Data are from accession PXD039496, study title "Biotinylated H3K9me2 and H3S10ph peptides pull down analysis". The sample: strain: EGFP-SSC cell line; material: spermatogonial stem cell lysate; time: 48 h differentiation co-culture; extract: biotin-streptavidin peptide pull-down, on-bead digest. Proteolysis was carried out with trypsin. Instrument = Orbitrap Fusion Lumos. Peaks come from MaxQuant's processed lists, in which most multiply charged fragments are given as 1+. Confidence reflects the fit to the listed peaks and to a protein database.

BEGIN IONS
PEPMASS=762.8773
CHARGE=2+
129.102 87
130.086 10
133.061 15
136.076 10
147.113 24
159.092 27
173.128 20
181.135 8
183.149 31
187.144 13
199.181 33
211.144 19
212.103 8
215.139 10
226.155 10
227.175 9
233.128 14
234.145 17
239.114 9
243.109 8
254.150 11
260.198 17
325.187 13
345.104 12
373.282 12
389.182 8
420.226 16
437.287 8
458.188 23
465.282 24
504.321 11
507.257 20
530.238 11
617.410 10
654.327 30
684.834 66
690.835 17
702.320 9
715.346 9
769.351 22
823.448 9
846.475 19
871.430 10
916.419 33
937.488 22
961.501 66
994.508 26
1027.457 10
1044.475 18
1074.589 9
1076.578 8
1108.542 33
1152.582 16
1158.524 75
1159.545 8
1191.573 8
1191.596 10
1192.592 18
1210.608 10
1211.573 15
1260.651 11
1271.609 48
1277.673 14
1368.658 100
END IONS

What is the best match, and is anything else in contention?
[Carbamidomethyl]-VPLNQFDFSWSK [85%]

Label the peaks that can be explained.
147.113	y(1)
234.145	y(2)
420.226	y(3)
507.257	y(4)
654.327	y(5)
769.351	y(6)
916.419	y(7)
1044.475	y(8)
1158.524	y(9)
1271.609	y(10)
1368.658	y(11)
684.834	y(11)^2
254.150	b(2)
871.430	b(7)
130.086	y(1)-NH3
1027.457	y(8)-NH3
129.102	a(1)
226.155	a(2)
183.149	int PL-CO
211.144	int PL
243.109	int NQ
325.187	int PLN
715.346	int PLNQFD
159.092	imm. W

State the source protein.
ATP-dependent RNA helicase DDX18 (Ddx18, Q8K363), residues 536 to 547.

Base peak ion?
m/z 1368.658 is labelled y(11), which refers to the last 11 residues (PLNQFDFSWSK), charge 1+.

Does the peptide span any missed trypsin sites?
No missed sites.